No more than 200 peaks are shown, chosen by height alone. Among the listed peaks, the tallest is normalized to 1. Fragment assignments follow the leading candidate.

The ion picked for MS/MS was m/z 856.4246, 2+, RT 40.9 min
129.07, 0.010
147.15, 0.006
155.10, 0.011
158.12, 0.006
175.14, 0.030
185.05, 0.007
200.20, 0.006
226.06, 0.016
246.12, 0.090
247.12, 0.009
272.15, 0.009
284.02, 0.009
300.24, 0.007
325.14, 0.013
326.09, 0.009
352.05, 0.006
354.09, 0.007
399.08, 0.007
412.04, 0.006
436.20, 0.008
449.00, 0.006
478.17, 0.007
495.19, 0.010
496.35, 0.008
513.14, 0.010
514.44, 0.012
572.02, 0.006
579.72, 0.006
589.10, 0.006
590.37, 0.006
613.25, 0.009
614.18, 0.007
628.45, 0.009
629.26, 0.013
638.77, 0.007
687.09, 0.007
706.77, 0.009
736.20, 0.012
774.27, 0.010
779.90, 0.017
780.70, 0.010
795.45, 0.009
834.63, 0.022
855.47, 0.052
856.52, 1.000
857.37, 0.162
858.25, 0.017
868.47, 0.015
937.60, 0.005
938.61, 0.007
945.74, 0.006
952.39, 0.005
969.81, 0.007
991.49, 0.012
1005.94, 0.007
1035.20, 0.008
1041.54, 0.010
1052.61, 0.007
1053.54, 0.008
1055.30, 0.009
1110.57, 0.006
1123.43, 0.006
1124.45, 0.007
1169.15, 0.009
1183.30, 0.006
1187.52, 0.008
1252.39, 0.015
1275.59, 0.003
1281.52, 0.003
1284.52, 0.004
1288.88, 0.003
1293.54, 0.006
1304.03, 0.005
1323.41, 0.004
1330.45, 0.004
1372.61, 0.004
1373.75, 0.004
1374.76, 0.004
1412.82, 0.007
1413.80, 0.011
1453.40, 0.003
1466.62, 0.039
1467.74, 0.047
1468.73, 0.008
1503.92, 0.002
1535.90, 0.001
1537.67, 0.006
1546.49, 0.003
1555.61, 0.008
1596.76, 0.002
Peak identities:
129.07 a2+
158.12 y1-NH3+
175.14 y1+
246.12 y2+
589.10 b5+
991.49 b9+
1052.61 y9+
1110.57 a10+
1123.43 y10+
1466.62 b13+
1555.61 y13+
Top candidate: GVFREATTEFNVDAR - 0.99
Molecular formula: C74H114N22O25 | Intensity explained: 11% | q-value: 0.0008 | Residues the ladder does not order: G1-V2, F3-E5, T7-E9, F10-D13

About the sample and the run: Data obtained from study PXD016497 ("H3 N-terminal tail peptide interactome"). This sample is of Xenopus laevis origin. Sample conditions: material: egg extract; extract: biotinylated H3.3 N-terminal tail peptide pull-down, streptavidin beads. The protease used was trypsin. Instrument: Orbitrap Fusion, HCD. Fragment m/z values are accurate only to about 0.5.